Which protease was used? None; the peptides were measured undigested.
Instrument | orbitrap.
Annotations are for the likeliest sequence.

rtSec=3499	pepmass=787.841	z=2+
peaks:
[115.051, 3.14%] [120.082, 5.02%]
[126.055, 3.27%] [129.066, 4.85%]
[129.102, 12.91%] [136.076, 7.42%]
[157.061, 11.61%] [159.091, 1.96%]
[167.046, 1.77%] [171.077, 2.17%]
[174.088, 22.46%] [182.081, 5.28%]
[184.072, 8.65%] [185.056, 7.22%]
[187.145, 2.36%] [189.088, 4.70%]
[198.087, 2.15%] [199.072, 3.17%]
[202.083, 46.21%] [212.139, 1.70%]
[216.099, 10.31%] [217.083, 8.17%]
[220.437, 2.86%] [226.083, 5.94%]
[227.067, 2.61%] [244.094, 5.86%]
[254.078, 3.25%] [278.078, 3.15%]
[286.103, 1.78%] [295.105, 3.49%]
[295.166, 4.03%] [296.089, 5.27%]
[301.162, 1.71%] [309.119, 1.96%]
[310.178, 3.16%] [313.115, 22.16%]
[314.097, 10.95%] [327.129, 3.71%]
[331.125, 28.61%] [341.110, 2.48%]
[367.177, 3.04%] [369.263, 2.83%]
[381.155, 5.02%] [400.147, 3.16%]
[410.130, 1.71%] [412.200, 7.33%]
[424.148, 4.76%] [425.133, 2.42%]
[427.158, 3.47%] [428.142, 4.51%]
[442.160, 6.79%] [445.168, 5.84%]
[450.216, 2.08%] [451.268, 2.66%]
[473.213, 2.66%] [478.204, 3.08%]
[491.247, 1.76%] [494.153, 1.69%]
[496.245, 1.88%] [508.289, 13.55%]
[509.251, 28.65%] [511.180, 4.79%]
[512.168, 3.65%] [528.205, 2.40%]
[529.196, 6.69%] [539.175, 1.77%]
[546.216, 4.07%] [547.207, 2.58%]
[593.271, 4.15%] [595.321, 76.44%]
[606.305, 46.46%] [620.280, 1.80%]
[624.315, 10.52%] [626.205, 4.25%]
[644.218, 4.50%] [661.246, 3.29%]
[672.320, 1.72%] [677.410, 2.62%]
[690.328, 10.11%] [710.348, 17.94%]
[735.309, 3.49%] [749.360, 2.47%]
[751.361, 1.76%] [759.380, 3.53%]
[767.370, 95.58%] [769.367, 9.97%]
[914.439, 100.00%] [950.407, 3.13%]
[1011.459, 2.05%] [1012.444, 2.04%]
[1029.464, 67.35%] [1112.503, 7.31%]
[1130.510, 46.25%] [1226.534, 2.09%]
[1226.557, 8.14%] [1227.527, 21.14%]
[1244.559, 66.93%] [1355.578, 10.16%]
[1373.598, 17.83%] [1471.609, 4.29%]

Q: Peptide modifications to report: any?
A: No, none.

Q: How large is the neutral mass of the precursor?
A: Result 1573.667 Da; calc: (m/z − 1.00728) × 2.

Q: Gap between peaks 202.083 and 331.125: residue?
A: Here the gap is 129.042, a match for glutamate (E) with its residue mass of 129.043.

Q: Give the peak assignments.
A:
- 182.08: y1 +Y
- 295.17: y2 +L
- 451.27: y3 +R
- 508.29: y4 +G
- 595.32: y5 +S
- 710.35: y6 +D
- 767.37: y7 +G
- 914.44: y8 +F
- 1029.46: y9 +D
- 1130.51: y10 +T
- 1244.56: y11 +N
- 1373.60: y12 +E
- 202.08: b2 +NS
- 331.13: b3 +E
- 445.17: b4 +N
- 546.22: b5 +T
- 661.25: b6 +D
- 749.36: y7-H2O
- 1011.46: y9-H2O
- 1012.44: y9-NH3
- 1112.50: y10-H2O
- 1227.53: y11-NH3
- 1355.58: y12-H2O
- 184.07: b2-H2O
- 185.06: b2-NH3
- 313.12: b3-H2O
- 314.10: b3-NH3
- 427.16: b4-H2O
- 428.14: b4-NH3
- 528.21: b5-H2O
- 644.22: b6-NH3
- 174.09: a2
- 189.09: internal-SE-CO
- 198.09: internal-NT-H2O
- 199.07: internal-SE-H2O
- 216.10: internal-NT
- 217.08: internal-SE
- 226.08: internal-EN-H2O
- 244.09: internal-EN
- 301.16: internal-SGR
- 120.08: immonium F
- 136.08: immonium Y

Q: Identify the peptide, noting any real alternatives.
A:
1. NSENTDFGDSGRLY (confident, 99%)

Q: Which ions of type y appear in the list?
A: y1, y2, y3, y4, y5, y6, y7, y8, y9, y10, y11 and y12.

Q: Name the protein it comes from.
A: Zinc finger protein 462 (ZNF462, Q96JM2), residues 830 to 843.

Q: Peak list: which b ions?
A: b2, b3, b4, b5 and b6.

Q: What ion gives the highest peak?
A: m/z 914.439, ion y8, the last 8 residues (FGDSGRLY), charge 1+.